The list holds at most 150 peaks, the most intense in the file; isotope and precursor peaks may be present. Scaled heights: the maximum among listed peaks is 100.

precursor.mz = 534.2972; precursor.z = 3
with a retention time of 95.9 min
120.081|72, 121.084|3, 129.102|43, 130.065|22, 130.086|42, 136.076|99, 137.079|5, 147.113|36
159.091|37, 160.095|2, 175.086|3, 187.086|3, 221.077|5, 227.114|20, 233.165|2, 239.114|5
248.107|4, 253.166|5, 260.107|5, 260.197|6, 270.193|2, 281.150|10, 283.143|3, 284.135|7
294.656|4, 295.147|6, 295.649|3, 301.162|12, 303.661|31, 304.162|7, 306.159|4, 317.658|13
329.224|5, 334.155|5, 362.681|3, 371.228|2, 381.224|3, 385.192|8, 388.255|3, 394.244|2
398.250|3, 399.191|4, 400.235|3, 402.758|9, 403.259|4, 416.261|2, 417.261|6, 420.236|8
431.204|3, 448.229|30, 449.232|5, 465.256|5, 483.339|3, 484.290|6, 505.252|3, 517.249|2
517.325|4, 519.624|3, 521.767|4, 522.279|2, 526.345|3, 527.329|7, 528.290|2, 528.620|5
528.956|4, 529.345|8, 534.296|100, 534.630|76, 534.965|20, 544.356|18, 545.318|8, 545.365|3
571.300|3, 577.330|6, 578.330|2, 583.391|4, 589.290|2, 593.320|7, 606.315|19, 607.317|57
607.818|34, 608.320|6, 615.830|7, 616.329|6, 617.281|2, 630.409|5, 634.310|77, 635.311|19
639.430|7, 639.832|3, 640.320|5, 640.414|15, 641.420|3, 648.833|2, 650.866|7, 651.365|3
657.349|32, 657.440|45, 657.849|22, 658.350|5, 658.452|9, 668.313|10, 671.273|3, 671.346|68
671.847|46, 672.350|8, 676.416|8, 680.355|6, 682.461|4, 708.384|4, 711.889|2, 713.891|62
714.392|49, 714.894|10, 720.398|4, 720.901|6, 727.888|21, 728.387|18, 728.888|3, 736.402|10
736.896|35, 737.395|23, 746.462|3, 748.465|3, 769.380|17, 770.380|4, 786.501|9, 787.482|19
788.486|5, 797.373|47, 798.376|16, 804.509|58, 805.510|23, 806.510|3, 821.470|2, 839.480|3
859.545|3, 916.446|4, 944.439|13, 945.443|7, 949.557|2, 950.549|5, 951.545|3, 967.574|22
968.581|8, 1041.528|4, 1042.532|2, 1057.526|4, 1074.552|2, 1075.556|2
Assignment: [+57.0215]-SRFWYFLRQLK [likely]
Observed mass: 1599.870 Da
Interpreted peaks: [(147.113, "y1"), (260.197, "y2"), (388.255, "y3"), (544.356, "y4"), (657.440, "y5"), (329.224, "y5 2+"), (804.509, "y6"), (402.758, "y6 2+"), (967.574, "y7"), (484.290, "y7 2+"), (577.330, "y8 2+"), (650.866, "y9 2+"), (301.162, "b2"), (448.229, "b3"), (634.310, "b4"), (317.658, "b4 2+"), (797.373, "b5"), (399.191, "b5 2+"), (944.439, "b6"), (1057.526, "b7"), (607.317, "b8 2+"), (671.346, "b9 2+"), (727.888, "b10 2+"), (129.102, "y1-H2O"), (130.086, "y1-NH3"), (371.228, "y3-NH3"), (526.345, "y4-H2O"), (527.329, "y4-NH3"), (640.414, "y5-NH3"), (787.482, "y6-NH3"), (394.244, "y6-NH3 2+"), (950.549, "y7-NH3"), (720.398, "y10-NH3 2+"), (284.135, "b2-NH3"), (431.204, "b3-NH3"), (617.281, "b4-NH3"), (420.236, "a3"), (606.315, "a4"), (769.380, "a5"), (916.446, "a6"), (528.290, "parent-H2O 3+"), (528.620, "parent-NH3 3+"), (534.296, "parent 3+"), (270.193, "int. LR"), (306.159, "int. FW-CO"), (334.155, "int. FW"), (398.250, "int. LRQ"), (417.261, "int. FLR"), (545.318, "int. FLRQ"), (120.081, "imm F"), (136.076, "imm Y"), (159.091, "imm W"), (121.084, "imm F iso1"), (137.079, "imm Y iso1"), (160.095, "imm W iso1"), (403.259, "y6 2+ iso1"), (449.232, "b3 iso1"), (528.956, "parent-NH3 3+ iso1"), (534.630, "parent 3+ iso1"), (534.965, "parent 3+ iso2"), (545.365, "y4 iso1"), (607.818, "b8 2+ iso1"), (608.320, "b8 2+ iso2"), (635.311, "b4 iso1"), (641.420, "y5-NH3 iso1"), (651.365, "y9 2+ iso1"), (671.847, "b9 2+ iso1"), (672.350, "b9 2+ iso2"), (720.901, "y10-NH3 2+ iso1"), (728.387, "b10 2+ iso1"), (728.888, "b10 2+ iso2"), (770.380, "a5 iso1"), (788.486, "y6-NH3 iso1"), (798.376, "b5 iso1"), (805.510, "y6 iso1"), (806.510, "y6 iso2"), (945.443, "b6 iso1"), (951.545, "y7-NH3 iso1"), (968.581, "y7 iso1")]

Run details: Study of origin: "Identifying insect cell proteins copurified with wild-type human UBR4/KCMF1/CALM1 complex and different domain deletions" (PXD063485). The sample was sourced from Trichoplusia ni. Conditions of this sample: strain: High Five cells; material: purified recombinant human UBR4/KCMF1/CALM1 complex with copurified insect proteins; extract: HisTrap affinity and size-exclusion purification. Proteins were cut into peptides with trypsin. Which instrument and fragmentation? Orbitrap Exploris 480 and HCD.